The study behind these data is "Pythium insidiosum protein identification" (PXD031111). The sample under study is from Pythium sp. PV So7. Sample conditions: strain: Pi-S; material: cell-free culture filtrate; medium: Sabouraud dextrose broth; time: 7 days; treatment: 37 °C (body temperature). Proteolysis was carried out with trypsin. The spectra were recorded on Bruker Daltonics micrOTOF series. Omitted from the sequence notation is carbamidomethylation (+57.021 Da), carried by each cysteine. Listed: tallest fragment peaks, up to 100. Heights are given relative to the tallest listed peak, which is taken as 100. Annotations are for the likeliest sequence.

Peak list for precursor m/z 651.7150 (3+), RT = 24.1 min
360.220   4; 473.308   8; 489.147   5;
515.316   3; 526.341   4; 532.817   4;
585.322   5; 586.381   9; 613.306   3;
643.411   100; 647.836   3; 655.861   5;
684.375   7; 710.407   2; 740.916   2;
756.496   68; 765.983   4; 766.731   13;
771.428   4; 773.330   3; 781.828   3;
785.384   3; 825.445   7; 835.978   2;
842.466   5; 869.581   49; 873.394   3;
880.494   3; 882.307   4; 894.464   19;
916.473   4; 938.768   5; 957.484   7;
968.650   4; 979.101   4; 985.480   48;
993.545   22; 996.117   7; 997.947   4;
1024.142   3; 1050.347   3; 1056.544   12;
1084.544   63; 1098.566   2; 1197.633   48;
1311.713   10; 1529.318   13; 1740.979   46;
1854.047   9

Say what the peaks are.
360.220,y(3)
473.308,y(4)
968.650,y(9)
771.428,y(14) 2+
1740.979,y(16)
1854.047,y(17)
526.341,b(5)
710.407,b(7)
825.445,b(8)
985.480,b(9)
1098.566,b(10)
740.916,b(14) 2+
957.484,a(9)

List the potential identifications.
VLAKNPSDCLLLGVLNVK [confident]

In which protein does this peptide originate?
Elicitin (P43SY_003512, A0AAD5L9D0, Pythium insidiosum), residues 79 to 96.

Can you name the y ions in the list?
y3, y4, y9, y14, y16 and y17.